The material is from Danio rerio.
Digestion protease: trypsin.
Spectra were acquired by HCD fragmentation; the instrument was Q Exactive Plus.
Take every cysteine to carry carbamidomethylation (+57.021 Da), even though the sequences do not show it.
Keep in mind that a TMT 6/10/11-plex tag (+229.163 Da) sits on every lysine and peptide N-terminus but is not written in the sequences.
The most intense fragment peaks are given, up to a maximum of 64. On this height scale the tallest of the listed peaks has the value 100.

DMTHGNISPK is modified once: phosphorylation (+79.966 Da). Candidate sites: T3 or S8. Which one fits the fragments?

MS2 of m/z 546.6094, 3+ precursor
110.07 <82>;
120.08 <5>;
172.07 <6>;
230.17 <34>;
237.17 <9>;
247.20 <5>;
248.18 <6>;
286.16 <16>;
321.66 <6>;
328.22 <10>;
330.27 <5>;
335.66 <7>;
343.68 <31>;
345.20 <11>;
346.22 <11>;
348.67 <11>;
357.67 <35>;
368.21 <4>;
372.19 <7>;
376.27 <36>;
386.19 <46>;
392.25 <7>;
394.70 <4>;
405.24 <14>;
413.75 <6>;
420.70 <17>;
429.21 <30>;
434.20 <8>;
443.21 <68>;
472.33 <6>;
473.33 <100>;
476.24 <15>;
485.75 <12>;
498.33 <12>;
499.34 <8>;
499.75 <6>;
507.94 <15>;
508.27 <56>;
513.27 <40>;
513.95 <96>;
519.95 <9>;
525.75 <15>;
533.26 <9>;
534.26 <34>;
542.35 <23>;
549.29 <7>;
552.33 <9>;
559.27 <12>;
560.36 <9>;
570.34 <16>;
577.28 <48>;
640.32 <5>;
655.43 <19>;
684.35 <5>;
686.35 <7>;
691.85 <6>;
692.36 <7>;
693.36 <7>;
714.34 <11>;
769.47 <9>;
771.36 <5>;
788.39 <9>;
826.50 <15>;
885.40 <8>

The observation of b5++ at 386.19, b6++ at 443.21 and b3 at 577.28 is consistent with S8 and inconsistent with T3. Site = S8; peptide = DMTHGNIS(ph)PK.

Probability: 0.99
Explained peaks: imm(H) 110.07, int. GN 172.07, tag ion 230.17, y2++ 237.17, y4-H3PO4++ 328.22, b1 345.20, b4-H2O++ 348.67, b4++ 357.67, y1 376.27, b5++ 386.19, y6-H3PO4++ 413.75, b6-H2O++ 434.20, b6++ 443.21, y2 473.33, b2 476.24, b7++ 499.75, p-H3PO4+++ 513.95, b8-H3PO4++ 534.26, y3-H3PO4 542.35, a3 549.29, b3-H2O 559.27, b3 577.28, y3 640.32, y4-H3PO4 655.43, a4 686.35, b4 714.34, y5-H3PO4 769.47, b5 771.36, y6-H3PO4 826.50, b6 885.40